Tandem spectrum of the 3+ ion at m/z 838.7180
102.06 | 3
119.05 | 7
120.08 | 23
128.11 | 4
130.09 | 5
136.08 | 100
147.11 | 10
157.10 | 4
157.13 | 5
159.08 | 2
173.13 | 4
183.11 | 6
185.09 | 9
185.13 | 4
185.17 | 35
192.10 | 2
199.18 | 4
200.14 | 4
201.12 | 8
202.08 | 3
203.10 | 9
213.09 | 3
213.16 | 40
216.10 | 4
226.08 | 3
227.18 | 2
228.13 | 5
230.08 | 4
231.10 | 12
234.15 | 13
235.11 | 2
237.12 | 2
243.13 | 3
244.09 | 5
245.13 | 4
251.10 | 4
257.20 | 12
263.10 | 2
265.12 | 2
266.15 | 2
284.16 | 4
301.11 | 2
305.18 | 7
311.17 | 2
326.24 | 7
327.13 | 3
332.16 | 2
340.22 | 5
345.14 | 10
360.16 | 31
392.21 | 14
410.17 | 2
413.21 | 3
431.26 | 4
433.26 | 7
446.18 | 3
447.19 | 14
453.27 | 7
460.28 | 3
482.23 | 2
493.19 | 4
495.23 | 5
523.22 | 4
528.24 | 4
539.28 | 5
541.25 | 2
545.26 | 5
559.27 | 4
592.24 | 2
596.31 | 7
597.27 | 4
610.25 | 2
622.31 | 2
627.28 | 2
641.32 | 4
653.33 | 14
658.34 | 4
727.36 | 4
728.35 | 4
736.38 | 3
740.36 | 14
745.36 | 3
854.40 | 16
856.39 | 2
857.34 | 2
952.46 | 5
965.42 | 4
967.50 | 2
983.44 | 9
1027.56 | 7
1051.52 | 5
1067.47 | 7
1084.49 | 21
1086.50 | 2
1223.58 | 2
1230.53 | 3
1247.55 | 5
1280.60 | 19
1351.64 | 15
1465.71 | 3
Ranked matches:
* VTTENISPFDYYTENSGGFSASK [high]
PTMs: none
Intensity explained: 63%
Precursor neutral mass: 2513.132 Da
Order taken from the database: V1-T2, T3-N5, S7-Y11
Matched peaks: [(136.08, "Y immonium"), (360.16, "internal PFD"), (120.08, "F immonium"), (1084.49, "y11+"), (854.40, "y9+"), (653.33, "y7+"), (740.36, "y8+"), (447.19, "internal SPFD"), (392.21, "y4+"), (234.15, "y2+"), (231.10, "internal TE"), (147.11, "y1+"), (345.14, "internal TEN"), (983.44, "y10+"), (203.10, "internal TT"), (185.09, "internal SP"), (201.12, "b2+"), (1067.47, "y11-NH3+"), (596.31, "y6+"), (305.18, "y3+"), (183.11, "b2-H2O+"), (545.26, "b5+"), (130.09, "y1-NH3+"), (1247.55, "y12+"), (539.28, "y5+"), (244.09, "internal EN"), (228.13, "internal NI"), (200.14, "internal NI-CO"), (523.22, "internal PFDY"), (157.10, "internal SP-CO"), (284.16, "b3-H2O+"), (173.13, "a2+"), (528.24, "b5-NH3+"), (245.13, "internal PF"), (728.35, "b7-NH3+"), (727.36, "b7-H2O+"), (216.10, "internal EN-CO"), (658.34, "b6+"), (641.32, "b6-NH3+"), (327.13, "internal TEN-H2O"), (213.09, "internal TE-H2O"), (1230.53, "y12-NH3+"), (226.08, "internal EN-H2O"), (202.08, "internal NS"), (102.06, "E immonium"), (413.21, "b4-H2O+"), (332.16, "internal SPF"), (237.12, "internal YT-CO"), (265.12, "internal YT"), (159.08, "internal SA"), (235.11, "internal FS"), (263.10, "internal FD")]
Probably co-isolated: VIIAGGDVDTFEEAIK (2+), giving b2+ 213.16, b3+ 326.24, y4+ 460.28, y8+ 952.46, y11+ 1223.58, y12+ 1280.60, y13+ 1351.64

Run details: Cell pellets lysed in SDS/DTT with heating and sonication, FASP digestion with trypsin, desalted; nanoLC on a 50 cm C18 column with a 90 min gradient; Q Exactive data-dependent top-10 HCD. Recorded for this sample: material: cell pellet. Protein digestion was performed with trypsin. Recorded on Q Exactive.